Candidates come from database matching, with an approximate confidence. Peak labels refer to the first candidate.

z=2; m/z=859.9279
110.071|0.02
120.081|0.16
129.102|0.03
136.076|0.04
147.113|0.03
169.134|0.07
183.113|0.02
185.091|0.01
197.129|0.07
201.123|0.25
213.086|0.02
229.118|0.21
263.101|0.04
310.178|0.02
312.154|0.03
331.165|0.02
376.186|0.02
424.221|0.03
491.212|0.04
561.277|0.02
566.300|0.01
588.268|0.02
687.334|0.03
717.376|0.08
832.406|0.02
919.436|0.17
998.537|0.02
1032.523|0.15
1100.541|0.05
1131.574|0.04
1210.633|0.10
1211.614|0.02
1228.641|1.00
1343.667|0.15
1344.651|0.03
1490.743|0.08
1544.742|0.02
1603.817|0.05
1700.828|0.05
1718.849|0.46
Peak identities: y1 +K = 147.113, y2 +Y = 310.178, y4 +GG = 424.221, y5 +H = 561.277, y6 +R = 717.376, y7 +D = 832.406, y8 +S = 919.436, y9 +I = 1032.523, y10(2+) +V = 566.300, y11 +P = 1228.641, y12 +D = 1343.667, y13 +F = 1490.743, y14 +L = 1603.817, b2 +DL = 229.118, b3 +F = 376.186, b4 +D = 491.212, b5 +P = 588.268, b6 +V = 687.334, y1-H2O = 129.102, y11-H2O = 1210.633, y11-NH3 = 1211.614, a2 = 201.123, precursor = 1718.849, int(PV-CO) = 169.134, int(DP-CO) = 185.091, int(PV) = 197.129, int(DP) = 213.086, int(FD) = 263.101, int(DPV) = 312.154, imm H = 110.071, imm F = 120.081, imm Y = 136.076
Putative peptide: DLFDPVISDRHGGYK (99%)
PTMs: none
Elemental formula: C77H115N21O24
Intensity explained: 93%
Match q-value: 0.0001
Protein's organism: Danio rerio
Order not shown by the fragments: none

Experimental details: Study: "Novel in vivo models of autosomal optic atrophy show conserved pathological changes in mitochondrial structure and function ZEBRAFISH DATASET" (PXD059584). The sample was obtained from Danio rerio. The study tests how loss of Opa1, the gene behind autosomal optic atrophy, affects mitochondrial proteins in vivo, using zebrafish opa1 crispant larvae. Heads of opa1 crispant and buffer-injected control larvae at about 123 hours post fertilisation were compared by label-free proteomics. Sample details: material: larval heads. Enzyme: trypsin. The instrument was Q Exactive. Multiply charged fragments may be listed at their singly charged m/z, since the data were charge-deconvoluted.